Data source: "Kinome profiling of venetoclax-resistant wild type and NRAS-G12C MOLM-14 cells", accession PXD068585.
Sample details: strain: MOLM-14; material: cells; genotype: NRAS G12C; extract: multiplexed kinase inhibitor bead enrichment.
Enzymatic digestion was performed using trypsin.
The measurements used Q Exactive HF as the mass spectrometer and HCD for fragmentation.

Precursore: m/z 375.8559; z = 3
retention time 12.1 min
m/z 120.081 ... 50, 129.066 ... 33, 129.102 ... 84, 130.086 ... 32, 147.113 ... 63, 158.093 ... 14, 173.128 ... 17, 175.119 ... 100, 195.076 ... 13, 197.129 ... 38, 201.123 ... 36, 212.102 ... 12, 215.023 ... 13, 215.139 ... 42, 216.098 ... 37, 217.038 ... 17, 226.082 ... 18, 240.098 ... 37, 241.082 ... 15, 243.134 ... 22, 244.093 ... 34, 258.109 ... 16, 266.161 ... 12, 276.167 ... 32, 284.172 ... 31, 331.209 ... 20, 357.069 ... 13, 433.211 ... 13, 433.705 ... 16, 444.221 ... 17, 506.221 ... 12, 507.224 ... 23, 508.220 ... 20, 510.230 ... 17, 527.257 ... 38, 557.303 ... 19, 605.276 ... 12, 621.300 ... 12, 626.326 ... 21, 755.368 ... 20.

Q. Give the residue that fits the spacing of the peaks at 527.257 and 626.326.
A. It works out to 99.069, which fits valine (V) (residue mass 99.068).

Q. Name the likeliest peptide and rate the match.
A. LEQEVNEHK
Est. probability: 0.99

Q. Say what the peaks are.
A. 129.102 = y1-H2O, 130.086 = y1-NH3, 147.113 = y1, 215.139 = a2, 243.134 = b2, 266.161 = y2-H2O, 284.172 = y2, 433.211 = y7-H2O 2+, 433.705 = y7-NH3 2+, 510.230 = y4-NH3, 527.257 = y4, 626.326 = y5, 755.368 = y6

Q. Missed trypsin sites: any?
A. No missed cleavages.

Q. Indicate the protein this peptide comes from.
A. Rho-associated protein kinase 1 (ROCK1, Q13464), residues 684 to 692.

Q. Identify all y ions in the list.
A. y1, y2, y4, y5 and y6.